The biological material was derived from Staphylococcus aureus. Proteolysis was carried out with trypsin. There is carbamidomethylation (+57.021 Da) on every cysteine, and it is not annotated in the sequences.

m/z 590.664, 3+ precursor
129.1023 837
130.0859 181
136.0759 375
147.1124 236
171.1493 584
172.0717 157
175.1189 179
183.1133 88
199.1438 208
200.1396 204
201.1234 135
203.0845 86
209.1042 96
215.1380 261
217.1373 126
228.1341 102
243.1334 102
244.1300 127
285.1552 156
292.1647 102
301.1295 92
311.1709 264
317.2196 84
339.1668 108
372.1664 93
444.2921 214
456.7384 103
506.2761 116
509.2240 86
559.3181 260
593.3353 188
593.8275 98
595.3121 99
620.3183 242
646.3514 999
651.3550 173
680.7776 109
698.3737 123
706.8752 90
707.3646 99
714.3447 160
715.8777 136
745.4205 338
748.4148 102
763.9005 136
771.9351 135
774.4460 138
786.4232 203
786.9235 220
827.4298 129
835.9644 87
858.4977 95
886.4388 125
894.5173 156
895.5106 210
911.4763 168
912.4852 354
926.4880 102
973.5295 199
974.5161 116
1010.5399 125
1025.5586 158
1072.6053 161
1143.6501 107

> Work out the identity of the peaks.
175.1189 y1
444.2921 y4
559.3181 y5
646.3514 y6
745.4205 y7
858.4977 y8
973.5295 y9
1072.6053 y10
1143.6501 y11
786.4232 y15++
835.9644 y16++
199.1438 b2
698.3737 b7
912.4852 b9
456.7384 b9++
1025.5586 b10
827.4298 y16-NH3++
171.1493 a2
285.1552 int VGQ
786.9235 y15++ isotope

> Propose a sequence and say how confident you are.
VVGQDKAVDLVSDAVVR
Confidence: 0.99
Other candidates: n/a

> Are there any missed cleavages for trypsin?
Missed cleavage count: 1; located after K6.